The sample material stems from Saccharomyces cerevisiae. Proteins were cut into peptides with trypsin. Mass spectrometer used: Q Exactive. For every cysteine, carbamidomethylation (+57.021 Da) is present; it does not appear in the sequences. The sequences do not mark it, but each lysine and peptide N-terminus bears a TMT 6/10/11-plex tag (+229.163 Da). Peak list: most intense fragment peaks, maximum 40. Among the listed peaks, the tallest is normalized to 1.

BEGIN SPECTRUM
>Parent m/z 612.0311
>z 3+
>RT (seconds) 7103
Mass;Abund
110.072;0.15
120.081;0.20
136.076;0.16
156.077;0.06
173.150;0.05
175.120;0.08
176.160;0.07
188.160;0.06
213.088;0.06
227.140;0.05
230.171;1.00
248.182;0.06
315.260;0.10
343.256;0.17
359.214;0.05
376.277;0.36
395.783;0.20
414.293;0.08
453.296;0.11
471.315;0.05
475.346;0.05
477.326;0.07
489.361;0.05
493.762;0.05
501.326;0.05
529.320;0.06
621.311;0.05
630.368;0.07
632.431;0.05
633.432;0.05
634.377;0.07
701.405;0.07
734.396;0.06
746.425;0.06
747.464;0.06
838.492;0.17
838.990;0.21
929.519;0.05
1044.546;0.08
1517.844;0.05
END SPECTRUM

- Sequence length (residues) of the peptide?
  Number of residues: 11.

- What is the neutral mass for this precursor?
  In daltons, 1833.071, from (m/z − 1.00728) × 3.

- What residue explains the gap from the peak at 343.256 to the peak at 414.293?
  Subtraction gives 71.037, which matches the residue mass of alanine (A) (71.037).

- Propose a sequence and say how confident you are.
  LASEAIDDGKK 99%

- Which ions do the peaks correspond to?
  m/z 230.171: tag ion
m/z 315.260: a1
m/z 343.256: b1
m/z 376.277: y1
m/z 395.783: y3++
m/z 414.293: b2
m/z 453.296: y4++
m/z 501.326: b3
m/z 630.368: b4
m/z 701.405: b5
m/z 746.425: y10++
m/z 929.519: b7
m/z 1044.546: b8

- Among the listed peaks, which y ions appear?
  y1, y3, y4 and y10.